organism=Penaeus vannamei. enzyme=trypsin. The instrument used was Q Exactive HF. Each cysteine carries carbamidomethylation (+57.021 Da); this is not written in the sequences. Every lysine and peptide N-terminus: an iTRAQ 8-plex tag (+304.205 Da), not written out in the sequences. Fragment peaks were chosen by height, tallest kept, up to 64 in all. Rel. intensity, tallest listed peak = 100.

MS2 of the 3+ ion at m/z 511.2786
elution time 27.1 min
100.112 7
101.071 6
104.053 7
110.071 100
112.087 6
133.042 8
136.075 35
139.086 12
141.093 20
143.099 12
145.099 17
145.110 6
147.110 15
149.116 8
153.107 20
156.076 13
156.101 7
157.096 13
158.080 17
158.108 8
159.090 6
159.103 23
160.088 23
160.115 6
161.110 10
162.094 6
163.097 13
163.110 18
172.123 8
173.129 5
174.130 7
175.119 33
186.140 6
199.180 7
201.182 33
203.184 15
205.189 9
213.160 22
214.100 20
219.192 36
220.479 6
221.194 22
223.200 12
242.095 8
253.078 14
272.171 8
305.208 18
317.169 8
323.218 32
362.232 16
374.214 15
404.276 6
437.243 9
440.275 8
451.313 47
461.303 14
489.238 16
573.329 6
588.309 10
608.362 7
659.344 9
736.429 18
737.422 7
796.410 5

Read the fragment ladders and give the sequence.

Neutral precursor mass: 1530.814 Da, from m/z 511.2786 at charge 3+.

y series read C-terminus first; origin at water plus a proton (19.018):
y1 175.119: +156.101 = R
y ion 374.214: +199.095 = tentatively A + Q, order unknown
y ion 489.238: +115.024 = maybe D
y ion 588.309: +99.071 = V
y ion 659.344: +71.035 = A
y ion 796.410: +137.066 = H
MH+ - last y ion: 735.41 = a gap that this step does not resolve

b series (read from the N-terminus; start 1.007, a proton):
b1 362.232: +361.225 = G with the terminal +304.21
b2 461.303: +99.071 = V
b3 608.362: +147.059 = F
b4 736.429: +128.067 = Q

The steps fix GVFQHAV[115.024 Da][199.095 Da]R, where a mass stands for residues that they leave open.

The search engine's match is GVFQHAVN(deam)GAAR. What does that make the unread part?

Gap 115.024 -> N(deam) (115.027)
Gap 199.095 -> GAA (199.096)
Peptide mass: 1530.821 Da (calculated).

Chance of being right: 99%
Fragment assignments: 175.119: y1, 374.214: y4, 489.238: y5, 588.309: y6, 659.344: y7, 796.410: y8, 362.232: b1, 461.303: b2, 608.362: b3, 736.429: b4, 437.243: b5^2, 101.071: Q immonium, 110.071: H immonium, 112.087: R-17 immonium